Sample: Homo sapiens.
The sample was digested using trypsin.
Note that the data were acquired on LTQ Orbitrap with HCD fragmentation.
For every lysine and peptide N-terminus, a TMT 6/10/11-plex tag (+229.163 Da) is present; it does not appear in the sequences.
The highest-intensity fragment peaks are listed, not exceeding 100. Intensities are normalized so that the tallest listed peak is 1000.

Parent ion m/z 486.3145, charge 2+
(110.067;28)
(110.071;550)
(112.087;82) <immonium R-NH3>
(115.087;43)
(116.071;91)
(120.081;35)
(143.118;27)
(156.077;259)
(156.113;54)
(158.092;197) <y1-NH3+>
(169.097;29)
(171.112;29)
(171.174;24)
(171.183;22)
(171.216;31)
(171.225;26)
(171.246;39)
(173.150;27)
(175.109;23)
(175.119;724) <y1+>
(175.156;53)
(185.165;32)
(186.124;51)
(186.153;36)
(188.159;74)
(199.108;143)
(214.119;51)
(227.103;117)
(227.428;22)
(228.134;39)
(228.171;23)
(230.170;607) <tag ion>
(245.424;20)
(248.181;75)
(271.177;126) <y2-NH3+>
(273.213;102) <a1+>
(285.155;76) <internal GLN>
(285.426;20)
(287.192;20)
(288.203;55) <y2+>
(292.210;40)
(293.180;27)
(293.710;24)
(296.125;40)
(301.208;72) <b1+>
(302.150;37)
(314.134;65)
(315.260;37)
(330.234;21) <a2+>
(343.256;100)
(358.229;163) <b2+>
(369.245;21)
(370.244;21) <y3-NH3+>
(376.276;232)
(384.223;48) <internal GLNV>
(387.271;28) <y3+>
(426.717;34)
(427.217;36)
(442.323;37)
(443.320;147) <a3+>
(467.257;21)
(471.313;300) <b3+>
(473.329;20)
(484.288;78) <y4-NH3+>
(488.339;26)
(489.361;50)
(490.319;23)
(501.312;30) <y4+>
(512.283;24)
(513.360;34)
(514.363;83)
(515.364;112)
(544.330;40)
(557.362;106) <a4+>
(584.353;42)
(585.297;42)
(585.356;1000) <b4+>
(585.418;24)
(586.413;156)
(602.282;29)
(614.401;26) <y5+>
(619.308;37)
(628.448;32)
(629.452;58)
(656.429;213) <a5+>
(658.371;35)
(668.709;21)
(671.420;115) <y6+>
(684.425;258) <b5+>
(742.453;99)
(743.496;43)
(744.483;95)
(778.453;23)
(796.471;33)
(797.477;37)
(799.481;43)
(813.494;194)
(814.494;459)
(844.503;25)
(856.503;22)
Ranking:
  AGLNVLR, probability 99%
PTMs: only the fixed ones
Theoretical neutral mass: 970.6127 Da
Error: +1.8 ppm
Explained intensity: 49%
Cleavages seen: 6 of 6
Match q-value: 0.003